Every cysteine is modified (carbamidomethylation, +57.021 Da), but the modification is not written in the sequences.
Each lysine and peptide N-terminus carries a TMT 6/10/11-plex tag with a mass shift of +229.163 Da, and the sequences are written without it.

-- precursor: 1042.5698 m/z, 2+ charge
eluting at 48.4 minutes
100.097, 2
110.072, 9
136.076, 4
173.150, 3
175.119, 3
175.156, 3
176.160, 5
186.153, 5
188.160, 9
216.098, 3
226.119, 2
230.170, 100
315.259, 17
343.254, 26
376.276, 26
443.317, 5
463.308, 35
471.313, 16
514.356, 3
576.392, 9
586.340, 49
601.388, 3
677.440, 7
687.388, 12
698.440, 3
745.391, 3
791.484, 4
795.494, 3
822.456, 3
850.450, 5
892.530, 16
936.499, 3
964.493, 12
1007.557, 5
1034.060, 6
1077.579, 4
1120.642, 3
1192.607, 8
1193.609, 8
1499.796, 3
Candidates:
1. LQDTYNLDTNTISK (prob. 99%)
Modified residues: only the fixed ones; Intensity explained: 87%; Cleavages seen: 13 of 13; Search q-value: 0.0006; From protein: Prolyl 4-hydroxylase subunit alpha-1 (P4ha1, Q60715); Position in protein: 137-150; Organism: Mus musculus
Identified fragments: 136.076 -> Y immonium, 216.098 -> internal TN, 230.170 -> intact tag, 315.259 -> a1, 343.254 -> b1, 376.276 -> y1, 443.317 -> a2, 463.308 -> y2, 471.313 -> b2, 576.392 -> y3, 586.340 -> b3, 677.440 -> y4, 687.388 -> b4, 791.484 -> y5, 822.456 -> a5, 850.450 -> b5, 892.530 -> y6, 936.499 -> a6, 964.493 -> b6, 1007.557 -> y7, 1034.060 -> prec-NH3++, 1077.579 -> b7, 1120.642 -> y8, 1192.607 -> b8, 1193.609 -> b8 13C

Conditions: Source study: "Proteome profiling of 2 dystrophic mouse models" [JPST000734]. The sample was obtained from Mus musculus. Sample conditions: strain: C57BL/6 background; material: tibialis anterior muscle; health: mixed: healthy and Duchenne muscular dystrophy models; time: 16 weeks of age; multiplexed genotypes: wild type, mdx, mdx52 (3 mice each); fraction: IEF fraction 24. The peptides come from proteins digested with trypsin. Precursors were fragmented using HCD; instrument: Q Exactive.